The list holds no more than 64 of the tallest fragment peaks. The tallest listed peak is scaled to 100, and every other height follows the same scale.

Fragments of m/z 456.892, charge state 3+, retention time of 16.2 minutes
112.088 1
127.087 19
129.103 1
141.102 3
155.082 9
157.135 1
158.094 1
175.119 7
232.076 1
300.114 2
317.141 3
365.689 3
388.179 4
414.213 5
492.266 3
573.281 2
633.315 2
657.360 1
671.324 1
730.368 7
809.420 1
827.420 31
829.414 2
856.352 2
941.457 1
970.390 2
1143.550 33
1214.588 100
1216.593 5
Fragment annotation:
* 175.119 = y1
* 633.315 = y6
* 730.368 = y7
* 365.689 = y7++
* 827.420 = y8
* 414.213 = y8++
* 492.266 = y9++
* 1143.550 = y10
* 1214.588 = y11
* 155.082 = b2
* 158.094 = y1-NH3
* 127.087 = a2
* 232.076 = int AC[Carbamidomethyl]
* 317.141 = int C[Carbamidomethyl]R
* 388.179 = int AC[Carbamidomethyl]R
* 112.088 = R-NH3 immonium
ID: GPAC[Carbamidomethyl]RPPGGC[Carbamidomethyl]LAR (confidence 0.99)
Formula: C55H93N21O16S2; Calculated monoisotopic mass: 1367.6551 Da; Intensity explained: 90%; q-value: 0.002; Protein match: Zinc finger protein (ACA1_174790, L8HHX8); Organism: Acanthamoeba castellanii; Cleavage: one end was not made by the enzyme

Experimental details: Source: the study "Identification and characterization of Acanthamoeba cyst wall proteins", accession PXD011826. The biological material was derived from Acanthamoeba castellanii str. Neff. Conditions of this sample: strain: Neff; material: purified mature cyst walls. Digest: trypsin.